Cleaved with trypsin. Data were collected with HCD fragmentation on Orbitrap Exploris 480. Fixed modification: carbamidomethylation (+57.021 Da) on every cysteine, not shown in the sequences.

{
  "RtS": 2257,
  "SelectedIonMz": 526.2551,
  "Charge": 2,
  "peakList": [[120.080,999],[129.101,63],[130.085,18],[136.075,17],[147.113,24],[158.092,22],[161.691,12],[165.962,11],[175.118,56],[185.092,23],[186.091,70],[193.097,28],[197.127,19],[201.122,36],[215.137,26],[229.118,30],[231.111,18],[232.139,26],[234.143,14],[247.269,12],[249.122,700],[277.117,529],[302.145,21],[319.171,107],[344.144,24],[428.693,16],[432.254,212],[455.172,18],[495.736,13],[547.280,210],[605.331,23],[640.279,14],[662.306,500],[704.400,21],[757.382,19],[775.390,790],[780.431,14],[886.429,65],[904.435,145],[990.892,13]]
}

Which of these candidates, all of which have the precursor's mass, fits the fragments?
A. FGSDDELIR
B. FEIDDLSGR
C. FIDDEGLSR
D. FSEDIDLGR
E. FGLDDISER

Choice B (FEIDDLSGR).

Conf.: 99%
Fragment matches:
120.08  immonium F
158.09  y1-NH3
175.12  y1
201.12  int(LS)
229.12  int(ID)
232.14  y2
249.12  a2
277.12  b2
302.15  y3-NH3
319.17  y3
344.14  int(IDD)
432.25  y4
547.28  y5
662.31  y6
757.38  y7-H2O
775.39  y7
886.43  y8-H2O
904.44  y8